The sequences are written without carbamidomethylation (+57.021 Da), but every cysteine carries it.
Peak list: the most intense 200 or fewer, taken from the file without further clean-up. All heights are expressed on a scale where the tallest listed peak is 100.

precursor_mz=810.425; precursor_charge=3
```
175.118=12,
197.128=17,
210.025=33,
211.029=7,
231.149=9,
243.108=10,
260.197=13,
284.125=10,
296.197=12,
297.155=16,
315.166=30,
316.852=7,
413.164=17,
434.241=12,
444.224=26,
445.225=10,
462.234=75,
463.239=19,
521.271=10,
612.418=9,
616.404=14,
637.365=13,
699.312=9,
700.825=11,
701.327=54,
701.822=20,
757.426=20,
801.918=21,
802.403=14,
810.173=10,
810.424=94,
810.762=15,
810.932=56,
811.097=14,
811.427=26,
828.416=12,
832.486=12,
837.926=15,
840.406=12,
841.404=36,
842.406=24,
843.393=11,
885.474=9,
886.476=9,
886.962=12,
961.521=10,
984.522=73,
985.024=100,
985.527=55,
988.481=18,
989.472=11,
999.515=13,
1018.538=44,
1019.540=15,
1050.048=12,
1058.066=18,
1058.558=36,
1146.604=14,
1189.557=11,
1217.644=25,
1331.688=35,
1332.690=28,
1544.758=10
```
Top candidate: DAKFPVVQNVNAQGETDKEVIK [high, 99%]
PTMs: none; Elemental formula: C106H173N29O36; Calculated mass: 2428.2598 Da; Intensity explained: 66%; Neutral mass: 2428.253 Da
Peaks accounted for: [(197.128, "PV internal"), (243.108, "QN internal"), (260.197, "y2"), (296.197, "PVV internal"), (297.155, "b3-H2O"), (315.166, "b3"), (434.241, "b8-H2O^2"), (444.224, "b4-H2O"), (445.225, "b4-H2O isotope"), (462.234, "b4"), (463.239, "b4 isotope"), (616.404, "y5"), (637.365, "PVVQNV internal"), (757.426, "b7"), (810.424, "p^3"), (810.762, "p^3 isotope"), (811.097, "p^3 2nd isotope"), (811.427, "p^3 3rd isotope"), (828.416, "y15-NH3^2"), (832.486, "y7"), (841.404, "b16-NH3^2"), (885.474, "b8"), (886.476, "y16^2"), (961.521, "y8"), (984.522, "y18^2"), (985.024, "y18^2 isotope"), (985.527, "y18^2 2nd isotope"), (999.515, "b9"), (1018.538, "y9"), (1019.540, "y9 isotope"), (1058.066, "y19^2"), (1146.604, "y10"), (1217.644, "y11"), (1331.688, "y12"), (1332.690, "y12 isotope")]

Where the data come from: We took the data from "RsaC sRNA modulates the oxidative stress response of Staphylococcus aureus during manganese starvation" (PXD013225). The biological material was derived from Staphylococcus aureus. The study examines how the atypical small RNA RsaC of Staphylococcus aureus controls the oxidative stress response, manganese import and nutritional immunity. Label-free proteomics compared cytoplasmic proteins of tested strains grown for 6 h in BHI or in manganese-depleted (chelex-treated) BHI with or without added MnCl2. Recorded for this sample: material: cytoplasmic proteins; method: label-free nanoLC-MS/MS. For digestion, trypsin was used.